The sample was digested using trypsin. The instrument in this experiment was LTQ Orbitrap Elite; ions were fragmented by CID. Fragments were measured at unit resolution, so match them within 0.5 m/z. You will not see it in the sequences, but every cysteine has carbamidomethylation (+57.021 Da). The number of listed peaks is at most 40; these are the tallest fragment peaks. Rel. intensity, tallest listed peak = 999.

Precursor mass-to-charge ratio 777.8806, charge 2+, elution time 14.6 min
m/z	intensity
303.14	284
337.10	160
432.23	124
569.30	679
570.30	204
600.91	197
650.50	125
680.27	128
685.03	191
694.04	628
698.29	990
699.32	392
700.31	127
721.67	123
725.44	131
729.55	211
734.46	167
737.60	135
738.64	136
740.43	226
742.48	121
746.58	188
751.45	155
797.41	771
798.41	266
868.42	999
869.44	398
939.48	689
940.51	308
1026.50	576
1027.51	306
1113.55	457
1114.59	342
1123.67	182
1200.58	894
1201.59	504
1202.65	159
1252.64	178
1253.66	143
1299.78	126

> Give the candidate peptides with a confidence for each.
PASVSSSAAVEHEQR (confidence 99%)

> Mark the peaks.
y2 = 303.14 | y3 = 432.23 | y4 = 569.30 | y5 = 698.29 | y6 = 797.41 | y7 = 868.42 | y8 = 939.48 | y9 = 1026.50 | y10 = 1113.55 | y11 = 1200.58 | y11^2 = 600.91 | y12 = 1299.78 | y12^2 = 650.50 | y13^2 = 694.04 | y14^2 = 729.55 | b12 = 1123.67 | b13 = 1252.64 | y5-H2O = 680.27 | y13-H2O^2 = 685.03 | b4-H2O = 337.10 | b9-H2O = 740.43 | y4 isotope = 570.30 | y5 isotope = 699.32 | y6 isotope = 798.41 | y7 isotope = 869.44 | y8 isotope = 940.51 | y9 isotope = 1027.51 | y10 isotope = 1114.59 | y11 isotope = 1201.59 | b13 isotope = 1253.66

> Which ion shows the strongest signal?
m/z 868.42 is assigned as y7, that is, the last 7 residues (AVEHEQR), charge 1+.

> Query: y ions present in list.
y2, y3, y4, y5, y6, y7, y8, y9, y10, y11, y12, y13 and y14.

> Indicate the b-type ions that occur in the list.
b12 and b13.